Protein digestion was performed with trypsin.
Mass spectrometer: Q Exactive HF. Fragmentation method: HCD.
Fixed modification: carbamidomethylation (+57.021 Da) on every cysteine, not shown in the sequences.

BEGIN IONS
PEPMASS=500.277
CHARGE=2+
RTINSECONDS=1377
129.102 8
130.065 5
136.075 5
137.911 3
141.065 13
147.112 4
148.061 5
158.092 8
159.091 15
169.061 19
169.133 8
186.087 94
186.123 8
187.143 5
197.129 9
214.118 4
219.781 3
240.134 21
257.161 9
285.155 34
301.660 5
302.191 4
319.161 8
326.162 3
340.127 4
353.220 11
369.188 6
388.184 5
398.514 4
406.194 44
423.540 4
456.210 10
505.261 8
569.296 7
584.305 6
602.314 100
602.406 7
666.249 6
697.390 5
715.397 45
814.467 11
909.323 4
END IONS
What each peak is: 147.11 y(1) +K | 319.16 y(3) +GD | 406.19 y(4) +S | 505.26 y(5) +V | 602.31 y(6) +P | 301.66 y(6)(2+) | 715.40 y(7) +L | 814.47 y(8) +V | 186.09 b(2) +AN | 285.16 b(3) +V | 129.10 y(1)-H2O | 388.18 y(4)-H2O | 584.31 y(6)-H2O | 697.39 y(7)-H2O | 169.06 b(2)-NH3 | 158.09 a(2) | 257.16 a(3) | 169.13 internal PV-CO | 186.12 internal NV-CO | 197.13 internal PV | 214.12 internal NV | 456.21 internal PVSGD
Top hit: ANVLPVSGDK 99%
Theoretical neutral mass: 998.5397 Da
Matched intensity: 77%